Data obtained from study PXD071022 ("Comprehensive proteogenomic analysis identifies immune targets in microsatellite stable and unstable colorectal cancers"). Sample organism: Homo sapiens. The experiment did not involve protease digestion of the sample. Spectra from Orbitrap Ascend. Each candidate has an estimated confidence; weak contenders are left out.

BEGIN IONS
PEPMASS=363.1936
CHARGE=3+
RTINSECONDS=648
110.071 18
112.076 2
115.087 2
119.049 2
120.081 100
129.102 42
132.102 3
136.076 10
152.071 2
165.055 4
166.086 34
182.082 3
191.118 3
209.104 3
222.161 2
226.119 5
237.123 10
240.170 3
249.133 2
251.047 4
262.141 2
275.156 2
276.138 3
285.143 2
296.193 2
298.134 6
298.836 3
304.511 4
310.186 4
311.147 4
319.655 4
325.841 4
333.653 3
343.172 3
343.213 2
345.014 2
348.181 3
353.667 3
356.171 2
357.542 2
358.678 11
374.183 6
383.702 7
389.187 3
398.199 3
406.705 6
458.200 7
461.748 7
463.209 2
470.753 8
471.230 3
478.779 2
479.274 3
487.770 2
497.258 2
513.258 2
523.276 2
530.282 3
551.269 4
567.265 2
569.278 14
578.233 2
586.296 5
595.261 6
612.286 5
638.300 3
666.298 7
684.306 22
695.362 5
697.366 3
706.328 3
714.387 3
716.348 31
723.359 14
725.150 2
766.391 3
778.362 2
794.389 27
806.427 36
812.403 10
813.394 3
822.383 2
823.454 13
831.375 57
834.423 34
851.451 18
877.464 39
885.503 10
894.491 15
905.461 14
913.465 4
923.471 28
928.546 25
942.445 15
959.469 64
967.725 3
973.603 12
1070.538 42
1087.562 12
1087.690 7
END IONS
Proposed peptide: KKDGERHAF (confident, 99%)
Chemical formula: C47H74N16O14
Calculated monoisotopic mass: 1086.5570 Da
Bonds covered: 7 of 8
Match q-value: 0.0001
Protein match: Complement C2 (C2, P06681)
Location: 429-437
Residues whose order the peaks leave open: G4-E5
Ion assignments:
120.08  imm(F)
959.47  y8
831.38  y7
129.10  b2^2
166.09  y1
834.42  b7-NH3
716.35  y6
110.07  imm(H)
851.45  b7
942.45  y8-NH3
905.46  b8-NH3
823.45  a7
1087.56  precursor
358.68  y6^2
237.12  y2
461.75  b8^2
458.20  internal-DGER
374.18  y3
530.28  y4
471.23  y8-H2O^2
697.37  b6-NH3
209.10  internal-HA
714.39  b6
343.17  internal-GER
240.17  b2-NH3
356.17  y3-H2O
513.26  y4-NH3